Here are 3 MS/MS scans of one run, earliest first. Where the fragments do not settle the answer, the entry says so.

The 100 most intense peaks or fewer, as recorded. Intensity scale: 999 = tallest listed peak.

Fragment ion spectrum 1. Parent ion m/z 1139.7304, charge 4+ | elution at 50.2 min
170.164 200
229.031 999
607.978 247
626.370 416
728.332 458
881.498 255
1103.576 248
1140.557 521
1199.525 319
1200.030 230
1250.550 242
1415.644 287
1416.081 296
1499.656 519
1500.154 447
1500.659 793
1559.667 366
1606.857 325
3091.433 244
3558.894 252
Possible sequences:
* RQQDAEIEDNTNGSPASEDTPEEEEEEEEEEEPASPPERK, probability 0.60
Explained peaks: 626.370 = y5 | 881.498 = y8 | 1499.656 = y26²⁺ | 728.332 = b6 | 1199.525 = b10 | 1500.154 = y26²⁺ iso1 | 1500.659 = y26²⁺ iso2

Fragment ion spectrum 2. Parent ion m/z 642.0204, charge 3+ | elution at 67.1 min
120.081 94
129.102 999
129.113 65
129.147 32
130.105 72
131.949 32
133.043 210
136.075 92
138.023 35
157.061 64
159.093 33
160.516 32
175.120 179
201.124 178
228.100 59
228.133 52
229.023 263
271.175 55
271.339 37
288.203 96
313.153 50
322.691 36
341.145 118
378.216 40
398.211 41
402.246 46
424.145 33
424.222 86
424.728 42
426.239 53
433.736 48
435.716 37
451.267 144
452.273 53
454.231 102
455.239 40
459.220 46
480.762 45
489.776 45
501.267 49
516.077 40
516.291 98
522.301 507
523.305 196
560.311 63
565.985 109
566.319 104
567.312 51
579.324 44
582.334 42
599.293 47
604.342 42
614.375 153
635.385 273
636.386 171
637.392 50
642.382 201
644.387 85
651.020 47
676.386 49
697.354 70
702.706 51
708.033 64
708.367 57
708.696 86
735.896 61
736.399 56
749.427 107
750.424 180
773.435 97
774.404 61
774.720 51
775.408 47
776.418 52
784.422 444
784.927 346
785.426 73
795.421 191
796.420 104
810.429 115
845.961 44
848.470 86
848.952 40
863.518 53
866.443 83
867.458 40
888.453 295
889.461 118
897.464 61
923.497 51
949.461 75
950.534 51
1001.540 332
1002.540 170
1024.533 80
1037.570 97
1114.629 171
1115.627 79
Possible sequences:
* DLKPENLLLDEKNNIR, probability 0.99
Chemical formula: C83H142N24O28; Calculated mass: 1923.0425 Da; Matched intensity: 38%; Bond coverage: 13 of 15
Explained peaks: 175.120 = y1 | 288.203 = y2 | 402.246 = y3 | 516.291 = y4 | 644.387 = y5 | 322.691 = y5²⁺ | 773.435 = y6 | 888.453 = y7 | 1001.540 = y8 | 501.267 = y8²⁺ | 1114.629 = y9 | 735.896 = y12²⁺ | 784.422 = y13²⁺ | 848.470 = y14²⁺ | 565.985 = y14³⁺ | 697.354 = b6 | 810.429 = b7 | 271.175 = y2-NH3 | 378.216 = y6-H2O²⁺ | 435.716 = y7-H2O²⁺ | 567.312 = b10-H2O²⁺ | 201.124 = a2 | 341.145 = int. PEN | 454.231 = int. PENL | 129.113 = immonium R | 455.239 = int. PENL iso1 | 566.319 = y14³⁺ iso1 | 736.399 = y12²⁺ iso1 | 784.927 = y13²⁺ iso1 | 785.426 = y13²⁺ iso2 | 889.461 = y7 iso1 | 1002.540 = y8 iso1 | 1115.627 = y9 iso1
Another precursor seems to contribute: NSKPVHTTILNPHIHLM(ox)GDESAC(cam)IAYIR (5+), giving 451.267 = y3 | 522.301 = y4 | 635.385 = y5 | 795.421 = y6

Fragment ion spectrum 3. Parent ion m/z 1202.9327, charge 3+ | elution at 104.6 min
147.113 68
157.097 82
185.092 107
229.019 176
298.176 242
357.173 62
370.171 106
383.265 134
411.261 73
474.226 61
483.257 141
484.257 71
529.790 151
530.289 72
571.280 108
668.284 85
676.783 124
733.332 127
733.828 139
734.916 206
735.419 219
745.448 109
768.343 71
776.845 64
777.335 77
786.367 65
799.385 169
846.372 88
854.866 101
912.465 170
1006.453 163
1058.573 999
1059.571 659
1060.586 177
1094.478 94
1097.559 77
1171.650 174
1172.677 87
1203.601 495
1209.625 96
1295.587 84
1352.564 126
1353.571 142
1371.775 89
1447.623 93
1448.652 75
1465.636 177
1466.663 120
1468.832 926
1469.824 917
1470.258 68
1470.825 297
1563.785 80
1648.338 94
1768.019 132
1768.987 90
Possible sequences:
* SPQGLSDTGYSSDGISSSLGEIPSLIPTDEKDILK, probability 0.90
Chemical formula: C155H252N38O60; Calculated mass: 3605.7836 Da; Matched intensity: 66%; Bond coverage: 13 of 34; Taxon: Homo sapiens
Explained peaks: 147.113 = y1 | 745.448 = y6 | 1058.573 = y9 | 529.790 = y9²⁺ | 1171.650 = y10 | 1371.775 = y12 | 1468.832 = y13 | 734.916 = y13²⁺ | 185.092 = b2 | 370.171 = b4 | 483.257 = b5 | 786.367 = b8 | 1006.453 = b10 | 1352.564 = b14 | 1465.636 = b15 | 668.284 = b7-NH3 | 768.343 = b8-H2O | 1447.623 = b15-H2O | 157.097 = a2 | 298.176 = int. IPS | 411.261 = int. IPSL | 484.257 = b5 iso1 | 530.289 = y9²⁺ iso1 | 735.419 = y13²⁺ iso1 | 1059.571 = y9 iso1 | 1353.571 = b14 iso1 | 1469.824 = y13 iso1 | 1470.825 = y13 iso2

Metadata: Origin (species): Homo sapiens. Sample conditions: material: frontal cortex; clinical group: Alzheimer's disease. The protease used was trypsin. Instrument = Orbitrap Eclipse; fragmentation = HCD.